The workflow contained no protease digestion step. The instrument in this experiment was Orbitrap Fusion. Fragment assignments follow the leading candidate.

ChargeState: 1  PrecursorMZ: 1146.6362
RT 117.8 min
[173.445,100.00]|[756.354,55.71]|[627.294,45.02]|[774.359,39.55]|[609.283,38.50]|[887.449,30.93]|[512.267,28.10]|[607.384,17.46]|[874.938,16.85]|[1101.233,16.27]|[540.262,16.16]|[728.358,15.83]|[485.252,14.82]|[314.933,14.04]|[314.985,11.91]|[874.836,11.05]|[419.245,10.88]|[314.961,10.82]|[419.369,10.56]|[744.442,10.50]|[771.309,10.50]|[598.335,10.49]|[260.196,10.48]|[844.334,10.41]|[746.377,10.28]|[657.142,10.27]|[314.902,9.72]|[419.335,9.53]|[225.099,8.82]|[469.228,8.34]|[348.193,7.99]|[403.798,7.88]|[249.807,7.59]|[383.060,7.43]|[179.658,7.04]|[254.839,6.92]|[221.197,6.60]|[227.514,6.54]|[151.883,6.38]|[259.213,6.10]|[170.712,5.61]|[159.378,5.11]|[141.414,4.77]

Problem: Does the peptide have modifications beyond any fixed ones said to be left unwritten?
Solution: No modification to report.

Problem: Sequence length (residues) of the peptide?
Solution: Number of residues: 10.

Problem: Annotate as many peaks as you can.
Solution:
- y2, 260.196
- int(SFI), 348.193
- int(SLMH), 469.228
- int(HSFI), 485.252
- a5, 512.267
- b5, 540.262
- y5, 607.384
- b6-H2O, 609.283
- b6, 627.294
- y6, 744.442
- b7-H2O, 756.354
- b7, 774.359
- b8, 887.449

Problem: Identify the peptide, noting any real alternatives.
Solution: ASLMHSFILK
Match confidence: 99%

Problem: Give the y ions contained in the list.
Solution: y2, y5 and y6.